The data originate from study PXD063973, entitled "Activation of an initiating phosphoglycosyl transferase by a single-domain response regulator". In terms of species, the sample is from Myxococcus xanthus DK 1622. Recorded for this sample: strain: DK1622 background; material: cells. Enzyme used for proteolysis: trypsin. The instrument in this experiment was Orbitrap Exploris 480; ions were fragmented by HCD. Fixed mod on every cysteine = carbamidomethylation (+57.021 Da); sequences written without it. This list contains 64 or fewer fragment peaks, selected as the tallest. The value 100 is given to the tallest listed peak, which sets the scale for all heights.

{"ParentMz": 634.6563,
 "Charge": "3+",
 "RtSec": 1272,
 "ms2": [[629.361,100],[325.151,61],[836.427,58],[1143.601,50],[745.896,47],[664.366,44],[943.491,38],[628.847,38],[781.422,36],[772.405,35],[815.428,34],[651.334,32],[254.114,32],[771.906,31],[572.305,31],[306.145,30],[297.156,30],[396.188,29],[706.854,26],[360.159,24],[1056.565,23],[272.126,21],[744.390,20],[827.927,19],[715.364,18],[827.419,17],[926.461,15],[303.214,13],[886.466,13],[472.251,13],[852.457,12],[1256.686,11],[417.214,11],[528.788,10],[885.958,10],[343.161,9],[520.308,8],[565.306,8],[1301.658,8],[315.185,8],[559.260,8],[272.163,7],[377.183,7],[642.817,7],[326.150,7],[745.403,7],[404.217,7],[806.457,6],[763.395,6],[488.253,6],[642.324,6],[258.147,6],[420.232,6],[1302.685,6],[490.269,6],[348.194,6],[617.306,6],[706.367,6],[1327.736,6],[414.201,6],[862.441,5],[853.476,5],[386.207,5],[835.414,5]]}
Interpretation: MVELQGTAEHQLFDRK
Confidence: near certain, 99%
Calculated monoisotopic mass: 1900.9465 Da | Error: +0.3 ppm | Share of listed intensity explained: 36% | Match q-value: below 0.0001 | Protein match: Ribonuclease PH (rph, Q1DAT4) | Measured neutral mass: 1900.947 Da | Residues whose order the peaks leave open: G6-T7, A8-E9, Q11-L12, F13-D14, R15-K16
Labelled peaks: 303.214: y2 | 360.159: b3 | 472.251: y7 2+ | 565.306: y4 | 572.305: y9 2+ | 642.324: y11-H2O 2+ | 642.817: y11-NH3 2+ | 651.334: y11 2+ | 706.367: y12-H2O 2+ | 706.854: y12-NH3 2+ | 715.364: y12 2+ | 763.395: y13-NH3 2+ | 771.906: y13 2+ | 772.405: y13 2+ isotope | 806.457: y6 | 827.419: y14-H2O 2+ | 827.927: y14-NH3 2+ | 836.427: y14 2+ | 885.958: y15 2+ | 886.466: y15 2+ isotope | 1143.601: y9 | 1301.658: y11